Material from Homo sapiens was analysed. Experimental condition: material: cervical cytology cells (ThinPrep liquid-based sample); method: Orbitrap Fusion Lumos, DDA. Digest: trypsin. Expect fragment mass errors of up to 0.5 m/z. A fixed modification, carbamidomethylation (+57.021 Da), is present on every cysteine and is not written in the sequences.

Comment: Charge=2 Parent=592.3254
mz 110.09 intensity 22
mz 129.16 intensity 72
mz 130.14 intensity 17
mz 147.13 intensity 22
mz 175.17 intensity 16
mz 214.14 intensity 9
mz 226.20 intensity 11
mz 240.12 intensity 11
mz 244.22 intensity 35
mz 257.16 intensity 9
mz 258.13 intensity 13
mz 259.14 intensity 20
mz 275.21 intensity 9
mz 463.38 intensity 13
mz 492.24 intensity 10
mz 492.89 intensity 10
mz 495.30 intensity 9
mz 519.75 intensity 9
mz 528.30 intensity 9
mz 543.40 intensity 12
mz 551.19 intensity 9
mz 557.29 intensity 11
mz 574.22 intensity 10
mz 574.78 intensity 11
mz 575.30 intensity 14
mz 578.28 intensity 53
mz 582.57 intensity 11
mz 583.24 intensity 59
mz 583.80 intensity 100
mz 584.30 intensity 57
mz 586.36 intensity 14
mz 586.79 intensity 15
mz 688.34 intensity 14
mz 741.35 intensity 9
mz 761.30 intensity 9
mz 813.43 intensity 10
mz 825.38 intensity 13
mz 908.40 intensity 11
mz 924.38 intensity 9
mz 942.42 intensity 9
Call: QLEKQQGQPK [secure, 99%]
Mods: none; Formula: C50H86N16O17; Theoretical neutral mass: 1182.6357 Da; Error: +0.5 ppm; Matched intensity: 37%; Source protein: Involucrin (IVL, P07476); Residues: 375-384; Taxon: Homo sapiens; Residues the ladder does not order: K4-Q5, Q6-Q8
Peak identities: y1-H2O at 129.16, y1 at 147.13, a2 at 214.14, y2-H2O at 226.20, y2 at 244.22, y9++ at 528.30, y5 at 557.29, p-H2O++ at 583.80, y7 at 813.43, y8 at 942.42